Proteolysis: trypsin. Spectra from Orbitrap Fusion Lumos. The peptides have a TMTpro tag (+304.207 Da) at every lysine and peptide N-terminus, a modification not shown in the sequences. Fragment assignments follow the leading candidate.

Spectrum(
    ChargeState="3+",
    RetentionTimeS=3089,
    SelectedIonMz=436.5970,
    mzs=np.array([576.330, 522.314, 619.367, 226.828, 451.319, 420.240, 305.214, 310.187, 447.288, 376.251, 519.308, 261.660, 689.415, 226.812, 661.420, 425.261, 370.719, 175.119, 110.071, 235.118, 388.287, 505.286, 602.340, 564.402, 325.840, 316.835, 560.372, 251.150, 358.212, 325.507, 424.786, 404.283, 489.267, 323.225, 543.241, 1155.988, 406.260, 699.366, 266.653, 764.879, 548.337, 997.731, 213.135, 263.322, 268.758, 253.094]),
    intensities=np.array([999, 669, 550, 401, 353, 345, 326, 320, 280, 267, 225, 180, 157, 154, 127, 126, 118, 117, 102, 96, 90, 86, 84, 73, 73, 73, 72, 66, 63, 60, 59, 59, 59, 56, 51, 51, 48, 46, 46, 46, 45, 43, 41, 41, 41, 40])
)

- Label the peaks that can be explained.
  175.12 = y1+ +R, 425.26 = y3+ +HL, 213.14 = y3++, 522.31 = y4+ +P, 261.66 = y4++, 619.37 = y5+ +P, 310.19 = y5++, 420.24 = b1+ +D, 519.31 = b2+ +V, 576.33 = b3+ +G, 689.42 = b4+ +I, 505.29 = y4-NH3+, 602.34 = y5-NH3+, 358.21 = y6-NH3++, 548.34 = a3+, 661.42 = a4+, 235.12 = internal-PH, 251.15 = internal-HL, 110.07 = imm. H, 305.21 = cleaved tag

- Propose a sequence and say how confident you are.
  DVGIPPHLR, confident, 99%

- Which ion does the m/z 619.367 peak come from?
  Assignment for m/z 619.367: y5+, i.e. the last 5 residues (PPHLR), charge 1+.

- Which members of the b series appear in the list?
  b1, b2, b3 and b4.

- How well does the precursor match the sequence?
  The deviation from the calculated m/z of 436.5967 is +0.7 ppm.

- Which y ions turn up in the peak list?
  y1, y3, y4 and y5.